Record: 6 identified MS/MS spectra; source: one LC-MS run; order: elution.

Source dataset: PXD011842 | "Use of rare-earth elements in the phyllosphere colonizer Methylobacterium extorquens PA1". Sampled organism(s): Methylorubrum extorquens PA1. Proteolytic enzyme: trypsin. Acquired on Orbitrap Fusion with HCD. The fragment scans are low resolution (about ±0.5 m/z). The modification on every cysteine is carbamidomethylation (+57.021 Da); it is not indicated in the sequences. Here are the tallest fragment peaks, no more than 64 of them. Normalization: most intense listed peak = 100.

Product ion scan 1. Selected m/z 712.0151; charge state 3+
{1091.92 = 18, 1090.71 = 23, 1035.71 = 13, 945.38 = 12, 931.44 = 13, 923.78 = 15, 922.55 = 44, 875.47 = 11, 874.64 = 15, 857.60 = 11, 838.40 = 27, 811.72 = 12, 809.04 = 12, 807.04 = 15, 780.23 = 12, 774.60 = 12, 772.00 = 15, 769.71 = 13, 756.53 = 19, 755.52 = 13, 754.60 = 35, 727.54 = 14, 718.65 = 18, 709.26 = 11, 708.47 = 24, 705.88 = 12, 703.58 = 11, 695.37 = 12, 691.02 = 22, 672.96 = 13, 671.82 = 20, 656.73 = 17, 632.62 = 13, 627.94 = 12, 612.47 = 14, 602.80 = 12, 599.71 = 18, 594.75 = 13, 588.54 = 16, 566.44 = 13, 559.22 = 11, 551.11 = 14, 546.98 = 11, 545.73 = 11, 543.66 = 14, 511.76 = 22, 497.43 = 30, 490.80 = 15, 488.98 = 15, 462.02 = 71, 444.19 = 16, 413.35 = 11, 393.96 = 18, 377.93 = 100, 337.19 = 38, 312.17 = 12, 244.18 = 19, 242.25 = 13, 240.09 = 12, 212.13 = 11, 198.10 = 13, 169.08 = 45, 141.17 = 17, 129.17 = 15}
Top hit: ASLDDDGAEAVPAPAPAAAPEAK (90%)
Elemental formula: C91H144N24O35
Taxon: Methylorubrum extorquens
Peak identities:
{1091.92 = 18 (?), 1090.71 = 23 (y12), 1035.71 = 13 (?), 945.38 = 12 (b10), 931.44 = 13 (?), 923.78 = 15 (?), 922.55 = 44 (y10), 875.47 = 11 (?), 874.64 = 15 (?), 857.60 = 11 (?), 838.40 = 27 (?), 811.72 = 12 (?), 809.04 = 12 (?), 807.04 = 15 (?), 780.23 = 12 (?), 774.60 = 12 (?), 772.00 = 15 (?), 769.71 = 13 (?), 756.53 = 19 (?), 755.52 = 13 (y8 M+1), 754.60 = 35 (y8), 727.54 = 14 (?), 718.65 = 18 (?), 709.26 = 11 (?), 708.47 = 24 (?), 705.88 = 12 (?), 703.58 = 11 (?), 695.37 = 12 (y15^2), 691.02 = 22 (b15^2), 672.96 = 13 (?), 671.82 = 20 (?), 656.73 = 17 (?), 632.62 = 13 (?), 627.94 = 12 (?), 612.47 = 14 (?), 602.80 = 12 (?), 599.71 = 18 (?), 594.75 = 13 (?), 588.54 = 16 (?), 566.44 = 13 (?), 559.22 = 11 (?), 551.11 = 14 (?), 546.98 = 11 (?), 545.73 = 11 (y12^2), 543.66 = 14 (?), 511.76 = 22 (?), 497.43 = 30 (y11^2), 490.80 = 15 (?), 488.98 = 15 (?), 462.02 = 71 (y10^2), 444.19 = 16 (y4), 413.35 = 11 (y9^2), 393.96 = 18 (?), 377.93 = 100 (y8^2), 337.19 = 38 (?), 312.17 = 12 (?), 244.18 = 19 (a3), 242.25 = 13 (?), 240.09 = 12 (?), 212.13 = 11 (?), 198.10 = 13 (?), 169.08 = 45 (?), 141.17 = 17 (b2-H2O), 129.17 = 15 (y1-H2O)}

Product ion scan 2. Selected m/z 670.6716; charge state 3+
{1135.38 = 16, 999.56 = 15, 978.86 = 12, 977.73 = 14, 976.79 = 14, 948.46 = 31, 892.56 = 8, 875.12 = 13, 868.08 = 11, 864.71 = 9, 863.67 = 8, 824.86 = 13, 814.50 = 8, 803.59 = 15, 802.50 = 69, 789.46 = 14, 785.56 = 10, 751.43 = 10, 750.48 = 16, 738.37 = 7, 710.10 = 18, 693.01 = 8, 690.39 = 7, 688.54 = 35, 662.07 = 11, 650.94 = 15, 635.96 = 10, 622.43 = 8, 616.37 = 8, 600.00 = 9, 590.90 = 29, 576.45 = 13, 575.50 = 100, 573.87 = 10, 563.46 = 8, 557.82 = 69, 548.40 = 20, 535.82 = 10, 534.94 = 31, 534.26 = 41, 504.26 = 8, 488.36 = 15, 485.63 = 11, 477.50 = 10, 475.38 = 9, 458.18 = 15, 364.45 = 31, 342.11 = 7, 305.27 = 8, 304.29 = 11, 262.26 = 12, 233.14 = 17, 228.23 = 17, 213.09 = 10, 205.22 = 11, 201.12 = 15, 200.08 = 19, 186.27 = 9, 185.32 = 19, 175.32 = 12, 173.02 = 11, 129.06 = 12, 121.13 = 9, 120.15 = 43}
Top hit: FGGKLNGCGGFINISQNAR (99%)
Elemental formula: C86H136N28O26S
Peak identities:
{1135.38 = 16 (?), 999.56 = 15 (?), 978.86 = 12 (?), 977.73 = 14 (?), 976.79 = 14 (?), 948.46 = 31 (b10), 892.56 = 8 (?), 875.12 = 13 (y16^2), 868.08 = 11 (?), 864.71 = 9 (?), 863.67 = 8 (?), 824.86 = 13 (?), 814.50 = 8 (?), 803.59 = 15 (y7 M+1), 802.50 = 69 (y7), 789.46 = 14 (?), 785.56 = 10 (y7-NH3), 751.43 = 10 (?), 750.48 = 16 (?), 738.37 = 7 (?), 710.10 = 18 (?), 693.01 = 8 (?), 690.39 = 7 (?), 688.54 = 35 (y6), 662.07 = 11 (b13^2), 650.94 = 15 (?), 635.96 = 10 (?), 622.43 = 8 (?), 616.37 = 8 (?), 600.00 = 9 (?), 590.90 = 29 (?), 576.45 = 13 (y5 M+1), 575.50 = 100 (y5), 573.87 = 10 (?), 563.46 = 8 (?), 557.82 = 69 (?), 548.40 = 20 (b11^2), 535.82 = 10 (?), 534.94 = 31 (?), 534.26 = 41 (?), 504.26 = 8 (?), 488.36 = 15 (y4), 485.63 = 11 (?), 477.50 = 10 (?), 475.38 = 9 (?), 458.18 = 15 (?), 364.45 = 31 (?), 342.11 = 7 (y3-H2O), 305.27 = 8 (?), 304.29 = 11 (?), 262.26 = 12 (b3), 233.14 = 17 (?), 228.23 = 17 (y2-H2O), 213.09 = 10 (?), 205.22 = 11 (b2), 201.12 = 15 (?), 200.08 = 19 (?), 186.27 = 9 (?), 185.32 = 19 (?), 175.32 = 12 (y1), 173.02 = 11 (?), 129.06 = 12 (?), 121.13 = 9 (?), 120.15 = 43 (F immonium)}

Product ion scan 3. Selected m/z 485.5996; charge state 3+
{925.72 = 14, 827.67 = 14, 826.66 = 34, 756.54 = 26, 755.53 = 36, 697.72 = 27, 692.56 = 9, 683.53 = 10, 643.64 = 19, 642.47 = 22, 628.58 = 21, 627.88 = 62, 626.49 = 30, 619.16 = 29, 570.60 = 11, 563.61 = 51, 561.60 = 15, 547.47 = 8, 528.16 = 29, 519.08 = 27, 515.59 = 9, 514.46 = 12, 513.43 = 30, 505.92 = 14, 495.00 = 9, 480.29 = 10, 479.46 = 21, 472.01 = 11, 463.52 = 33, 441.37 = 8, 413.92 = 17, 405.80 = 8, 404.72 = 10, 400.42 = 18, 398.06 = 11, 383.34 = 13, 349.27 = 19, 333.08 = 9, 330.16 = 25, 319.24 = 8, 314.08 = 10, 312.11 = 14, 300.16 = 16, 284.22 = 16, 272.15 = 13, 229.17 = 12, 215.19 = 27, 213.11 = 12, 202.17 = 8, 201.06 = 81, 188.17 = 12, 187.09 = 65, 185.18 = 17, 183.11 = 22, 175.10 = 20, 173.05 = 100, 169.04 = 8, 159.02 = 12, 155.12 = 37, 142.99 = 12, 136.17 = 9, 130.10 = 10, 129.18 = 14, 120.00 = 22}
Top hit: AEEAEVEALLKRP (99%)
Elemental formula: C63H107N17O22
Taxon: Methylorubrum extorquens
Peak identities:
{925.72 = 14 (y8), 827.67 = 14 (y7 M+1), 826.66 = 34 (y7), 756.54 = 26 (?), 755.53 = 36 (?), 697.72 = 27 (y6), 692.56 = 9 (y12^2), 683.53 = 10 (?), 643.64 = 19 (?), 642.47 = 22 (?), 628.58 = 21 (?), 627.88 = 62 (y11^2), 626.49 = 30 (y5), 619.16 = 29 (?), 570.60 = 11 (?), 563.61 = 51 (y10^2), 561.60 = 15 (?), 547.47 = 8 (?), 528.16 = 29 (y9^2 or b10^2), 519.08 = 27 (?), 515.59 = 9 (?), 514.46 = 12 (y4 M+1), 513.43 = 30 (y4), 505.92 = 14 (?), 495.00 = 9 (?), 480.29 = 10 (?), 479.46 = 21 (?), 472.01 = 11 (b9^2), 463.52 = 33 (y8^2), 441.37 = 8 (?), 413.92 = 17 (y7^2), 405.80 = 8 (?), 404.72 = 10 (?), 400.42 = 18 (y3), 398.06 = 11 (?), 383.34 = 13 (?), 349.27 = 19 (y6^2), 333.08 = 9 (?), 330.16 = 25 (b3), 319.24 = 8 (?), 314.08 = 10 (?), 312.11 = 14 (b3-H2O), 300.16 = 16 (?), 284.22 = 16 (?), 272.15 = 13 (y2), 229.17 = 12 (?), 215.19 = 27 (?), 213.11 = 12 (?), 202.17 = 8 (?), 201.06 = 81 (b2), 188.17 = 12 (?), 187.09 = 65 (?), 185.18 = 17 (?), 183.11 = 22 (b2-H2O), 175.10 = 20 (?), 173.05 = 100 (a2), 169.04 = 8 (?), 159.02 = 12 (?), 155.12 = 37 (?), 142.99 = 12 (?), 136.17 = 9 (?), 130.10 = 10 (?), 129.18 = 14 (?), 120.00 = 22 (?)}

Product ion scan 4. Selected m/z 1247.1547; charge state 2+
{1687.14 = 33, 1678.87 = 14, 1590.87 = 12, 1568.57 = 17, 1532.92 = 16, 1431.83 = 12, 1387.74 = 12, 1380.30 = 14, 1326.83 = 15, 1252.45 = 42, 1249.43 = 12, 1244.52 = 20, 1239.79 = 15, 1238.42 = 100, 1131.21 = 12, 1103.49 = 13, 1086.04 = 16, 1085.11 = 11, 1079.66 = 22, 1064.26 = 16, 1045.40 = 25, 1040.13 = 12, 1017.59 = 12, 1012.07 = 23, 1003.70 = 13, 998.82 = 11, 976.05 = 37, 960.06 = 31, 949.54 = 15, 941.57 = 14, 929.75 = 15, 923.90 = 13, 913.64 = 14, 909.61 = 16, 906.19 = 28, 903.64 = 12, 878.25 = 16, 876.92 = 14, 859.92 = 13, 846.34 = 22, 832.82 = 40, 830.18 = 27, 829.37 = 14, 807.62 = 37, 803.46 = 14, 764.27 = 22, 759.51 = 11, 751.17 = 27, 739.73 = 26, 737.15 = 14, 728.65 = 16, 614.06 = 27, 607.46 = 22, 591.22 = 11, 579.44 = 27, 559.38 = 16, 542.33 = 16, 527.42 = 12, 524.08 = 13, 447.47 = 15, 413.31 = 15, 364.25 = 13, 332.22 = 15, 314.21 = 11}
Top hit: HADIGISLPGTGESPSAPVFIDGKK (90%)
Elemental formula: C111H177N29O36
Taxon: Methylorubrum extorquens
Peak identities:
{1687.14 = 33 (y17), 1678.87 = 14 (?), 1590.87 = 12 (b17), 1568.57 = 17 (?), 1532.92 = 16 (y15), 1431.83 = 12 (y14), 1387.74 = 12 (?), 1380.30 = 14 (?), 1326.83 = 15 (?), 1252.45 = 42 (?), 1249.43 = 12 (?), 1244.52 = 20 (?), 1239.79 = 15 (?), 1238.42 = 100 (prec-H2O^2), 1131.21 = 12 (?), 1103.49 = 13 (?), 1086.04 = 16 (y22^2), 1085.11 = 11 (?), 1079.66 = 22 (?), 1064.26 = 16 (?), 1045.40 = 25 (?), 1040.13 = 12 (?), 1017.59 = 12 (?), 1012.07 = 23 (?), 1003.70 = 13 (?), 998.82 = 11 (?), 976.05 = 37 (?), 960.06 = 31 (?), 949.54 = 15 (?), 941.57 = 14 (?), 929.75 = 15 (?), 923.90 = 13 (?), 913.64 = 14 (?), 909.61 = 16 (?), 906.19 = 28 (?), 903.64 = 12 (y8), 878.25 = 16 (?), 876.92 = 14 (?), 859.92 = 13 (?), 846.34 = 22 (?), 832.82 = 40 (?), 830.18 = 27 (?), 829.37 = 14 (?), 807.62 = 37 (b8), 803.46 = 14 (?), 764.27 = 22 (?), 759.51 = 11 (?), 751.17 = 27 (?), 739.73 = 26 (?), 737.15 = 14 (?), 728.65 = 16 (?), 614.06 = 27 (?), 607.46 = 22 (b6), 591.22 = 11 (?), 579.44 = 27 (a6), 559.38 = 16 (?), 542.33 = 16 (?), 527.42 = 12 (?), 524.08 = 13 (?), 447.47 = 15 (y4), 413.31 = 15 (?), 364.25 = 13 (?), 332.22 = 15 (y3), 314.21 = 11 (y3-H2O)}

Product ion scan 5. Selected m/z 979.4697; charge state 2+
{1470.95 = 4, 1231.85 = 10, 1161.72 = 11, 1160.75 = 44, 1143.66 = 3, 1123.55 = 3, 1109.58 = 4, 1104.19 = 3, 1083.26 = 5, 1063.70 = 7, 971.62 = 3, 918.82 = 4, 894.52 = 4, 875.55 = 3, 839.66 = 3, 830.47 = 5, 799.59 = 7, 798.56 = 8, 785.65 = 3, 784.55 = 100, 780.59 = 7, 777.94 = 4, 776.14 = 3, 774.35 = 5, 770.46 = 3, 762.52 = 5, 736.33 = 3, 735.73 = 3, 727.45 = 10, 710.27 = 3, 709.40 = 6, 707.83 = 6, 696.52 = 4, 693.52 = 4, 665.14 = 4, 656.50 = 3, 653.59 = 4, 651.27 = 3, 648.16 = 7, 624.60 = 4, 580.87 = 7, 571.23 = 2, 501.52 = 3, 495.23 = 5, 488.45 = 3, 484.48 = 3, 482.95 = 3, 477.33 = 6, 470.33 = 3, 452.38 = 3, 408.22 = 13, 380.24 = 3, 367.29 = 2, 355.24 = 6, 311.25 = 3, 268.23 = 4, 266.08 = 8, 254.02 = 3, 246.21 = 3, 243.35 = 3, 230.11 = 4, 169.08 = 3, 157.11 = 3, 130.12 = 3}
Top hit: SESSPPAAAPPPVFDDAFR (90%)
Elemental formula: C88H128N22O29
Peak identities:
{1470.95 = 4 (y14), 1231.85 = 10 (y11), 1161.72 = 11 (y10 M+1), 1160.75 = 44 (y10), 1143.66 = 3 (y10-NH3), 1123.55 = 3 (?), 1109.58 = 4 (?), 1104.19 = 3 (?), 1083.26 = 5 (?), 1063.70 = 7 (y9), 971.62 = 3 (?), 918.82 = 4 (?), 894.52 = 4 (?), 875.55 = 3 (?), 839.66 = 3 (?), 830.47 = 5 (?), 799.59 = 7 (?), 798.56 = 8 (b9), 785.65 = 3 (?), 784.55 = 100 (y15^2), 780.59 = 7 (b9-H2O), 777.94 = 4 (?), 776.14 = 3 (?), 774.35 = 5 (?), 770.46 = 3 (y6), 762.52 = 5 (?), 736.33 = 3 (?), 735.73 = 3 (?), 727.45 = 10 (b8), 710.27 = 3 (b8-H2O M+1), 709.40 = 6 (b8-H2O), 707.83 = 6 (?), 696.52 = 4 (?), 693.52 = 4 (?), 665.14 = 4 (?), 656.50 = 3 (b7), 653.59 = 4 (?), 651.27 = 3 (?), 648.16 = 7 (?), 624.60 = 4 (?), 580.87 = 7 (?), 571.23 = 2 (?), 501.52 = 3 (?), 495.23 = 5 (?), 488.45 = 3 (b5), 484.48 = 3 (?), 482.95 = 3 (?), 477.33 = 6 (?), 470.33 = 3 (b5-H2O), 452.38 = 3 (?), 408.22 = 13 (?), 380.24 = 3 (?), 367.29 = 2 (?), 355.24 = 6 (?), 311.25 = 3 (?), 268.23 = 4 (?), 266.08 = 8 (?), 254.02 = 3 (?), 246.21 = 3 (?), 243.35 = 3 (?), 230.11 = 4 (?), 169.08 = 3 (?), 157.11 = 3 (?), 130.12 = 3 (?)}

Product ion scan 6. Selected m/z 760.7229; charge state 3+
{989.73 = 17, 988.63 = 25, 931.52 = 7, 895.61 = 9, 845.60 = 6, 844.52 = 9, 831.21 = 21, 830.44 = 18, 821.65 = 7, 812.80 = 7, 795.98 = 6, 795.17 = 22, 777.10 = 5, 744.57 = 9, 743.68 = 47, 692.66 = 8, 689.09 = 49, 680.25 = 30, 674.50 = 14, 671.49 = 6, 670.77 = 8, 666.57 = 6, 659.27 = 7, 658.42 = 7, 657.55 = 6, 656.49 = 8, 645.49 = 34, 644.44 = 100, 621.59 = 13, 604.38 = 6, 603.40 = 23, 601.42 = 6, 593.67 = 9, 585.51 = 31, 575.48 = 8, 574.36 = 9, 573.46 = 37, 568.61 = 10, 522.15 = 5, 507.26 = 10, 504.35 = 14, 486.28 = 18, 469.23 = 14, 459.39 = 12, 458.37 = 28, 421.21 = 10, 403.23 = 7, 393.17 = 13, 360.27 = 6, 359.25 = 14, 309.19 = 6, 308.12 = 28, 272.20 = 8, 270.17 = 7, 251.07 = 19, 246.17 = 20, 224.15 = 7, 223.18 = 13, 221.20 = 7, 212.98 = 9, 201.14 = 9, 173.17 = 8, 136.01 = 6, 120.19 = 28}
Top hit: SYGLTVAPDPGSFGSTVADVLAR (99%)
Elemental formula: C101H158N26O34
Taxon: Methylorubrum extorquens
Peak identities:
{989.73 = 17 (y10 M+1), 988.63 = 25 (y10), 931.52 = 7 (y9), 895.61 = 9 (?), 845.60 = 6 (?), 844.52 = 9 (y8), 831.21 = 21 (?), 830.44 = 18 (y17^2), 821.65 = 7 (y17-H2O^2), 812.80 = 7 (?), 795.98 = 6 (?), 795.17 = 22 (y16^2), 777.10 = 5 (?), 744.57 = 9 (y7 M+1), 743.68 = 47 (y7), 692.66 = 8 (?), 689.09 = 49 (y14^2), 680.25 = 30 (?), 674.50 = 14 (b7-H2O), 671.49 = 6 (?), 670.77 = 8 (?), 666.57 = 6 (b14-H2O^2), 659.27 = 7 (?), 658.42 = 7 (?), 657.55 = 6 (?), 656.49 = 8 (?), 645.49 = 34 (y6 M+1), 644.44 = 100 (y6), 621.59 = 13 (?), 604.38 = 6 (?), 603.40 = 23 (?), 601.42 = 6 (?), 593.67 = 9 (?), 585.51 = 31 (?), 575.48 = 8 (?), 574.36 = 9 (?), 573.46 = 37 (y5 or b12^2), 568.61 = 10 (y11^2), 522.15 = 5 (b5), 507.26 = 10 (?), 504.35 = 14 (b5-H2O), 486.28 = 18 (?), 469.23 = 14 (?), 459.39 = 12 (y4 M+1), 458.37 = 28 (y4), 421.21 = 10 (b4), 403.23 = 7 (b4-H2O), 393.17 = 13 (?), 360.27 = 6 (?), 359.25 = 14 (y3), 309.19 = 6 (?), 308.12 = 28 (b3), 272.20 = 8 (?), 270.17 = 7 (?), 251.07 = 19 (b2), 246.17 = 20 (y2), 224.15 = 7 (?), 223.18 = 13 (a2), 221.20 = 7 (?), 212.98 = 9 (?), 201.14 = 9 (?), 173.17 = 8 (?), 136.01 = 6 (Y immonium), 120.19 = 28 (F immonium)}